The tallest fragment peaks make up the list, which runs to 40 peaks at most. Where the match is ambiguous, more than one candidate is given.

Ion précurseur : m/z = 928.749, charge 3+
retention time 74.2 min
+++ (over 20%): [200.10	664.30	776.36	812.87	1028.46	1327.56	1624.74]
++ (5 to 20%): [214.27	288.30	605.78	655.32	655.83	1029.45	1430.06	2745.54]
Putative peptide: AQETAGTNMAGQPSLPSDHDGFYYAR (60%)
Annotated peaks: 200.10 (b2+) | 664.30 (y11++) | 776.36 (y6+) | 812.87 (y14++) | 1028.46 (y8+) | 1327.56 (y11+) | 1624.74 (y14+)

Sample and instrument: The material is from Cupriavidus metallidurans CH34. Sample details: medium: Tris-buffered mineral salt medium with sodium gluconate. Protease used: trypsin. Tandem mass spectra were obtained on Orbitrap Exploris 480 by means of HCD fragmentation.